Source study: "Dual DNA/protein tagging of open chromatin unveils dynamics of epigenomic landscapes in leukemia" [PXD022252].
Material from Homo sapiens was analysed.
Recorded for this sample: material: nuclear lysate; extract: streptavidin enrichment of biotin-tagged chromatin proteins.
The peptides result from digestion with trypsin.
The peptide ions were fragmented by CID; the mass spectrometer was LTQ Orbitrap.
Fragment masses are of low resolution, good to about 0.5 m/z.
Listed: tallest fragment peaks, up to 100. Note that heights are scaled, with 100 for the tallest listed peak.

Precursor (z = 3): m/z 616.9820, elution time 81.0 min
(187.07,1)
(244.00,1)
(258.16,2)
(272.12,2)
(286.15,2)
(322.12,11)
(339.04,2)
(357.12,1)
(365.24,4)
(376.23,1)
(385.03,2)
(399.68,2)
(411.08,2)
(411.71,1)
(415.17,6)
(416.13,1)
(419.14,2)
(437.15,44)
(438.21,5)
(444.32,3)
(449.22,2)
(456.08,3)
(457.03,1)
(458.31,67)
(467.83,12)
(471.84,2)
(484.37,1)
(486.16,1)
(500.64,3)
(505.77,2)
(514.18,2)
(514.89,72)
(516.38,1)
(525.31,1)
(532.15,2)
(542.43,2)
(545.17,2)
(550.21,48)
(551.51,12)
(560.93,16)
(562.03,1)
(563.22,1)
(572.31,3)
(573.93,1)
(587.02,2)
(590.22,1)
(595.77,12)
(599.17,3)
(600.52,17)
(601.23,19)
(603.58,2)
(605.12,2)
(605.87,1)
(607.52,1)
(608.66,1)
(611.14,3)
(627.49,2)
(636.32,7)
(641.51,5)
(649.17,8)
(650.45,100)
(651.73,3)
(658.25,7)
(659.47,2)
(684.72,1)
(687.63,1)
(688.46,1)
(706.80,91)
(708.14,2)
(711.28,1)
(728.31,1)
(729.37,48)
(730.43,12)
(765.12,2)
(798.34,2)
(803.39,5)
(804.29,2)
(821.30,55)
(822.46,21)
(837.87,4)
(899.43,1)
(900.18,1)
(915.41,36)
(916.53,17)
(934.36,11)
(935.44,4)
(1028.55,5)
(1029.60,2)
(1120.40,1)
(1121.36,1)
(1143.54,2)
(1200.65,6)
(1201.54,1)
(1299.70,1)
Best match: (tmt)-DAELAWIDGVLDM(ox)R (99%)
Modified residues: a TMT 6/10/11-plex tag on the N-terminus and oxidation on M13; Formula: C78[13C]4H130N19[15N]O26S; Share of listed intensity explained: 83%; Bond coverage: 11 of 13; Protein: Cleavage and polyadenylation specificity factor subunit 2 (CPSF2, Q9P2I0); Organism: Homo sapiens; Observed mass: 1847.924 Da; Order not shown by the fragments: D1-E3
Peak assignments: 322.12 [y2+]; 437.15 [y3+]; 438.21 [y3+ isotope]; 458.31 [b6++]; 467.83 [y8++]; 505.77 [b7-H2O++]; 514.89 [b7++]; 545.17 [b3+]; 550.21 [y4+]; 560.93 [y9++]; 572.31 [b8++]; 601.23 [b9++]; 611.14 [parent-H2O+++]; 641.51 [b10-H2O++]; 649.17 [y5+]; 650.45 [b10++]; 658.25 [b4+]; 706.80 [b11++]; 729.37 [b5+]; 730.43 [b5+ isotope]; 803.39 [y7-H2O+]; 821.30 [y7+]; 822.46 [y7+ isotope]; 837.87 [b13++]; 915.41 [b6+]; 916.53 [b6+ isotope]; 934.36 [y8+]; 935.44 [y8+ isotope]; 1028.55 [b7+]; 1029.60 [b7+ isotope]; 1143.54 [b8+]; 1200.65 [b9+]; 1201.54 [b9+ isotope]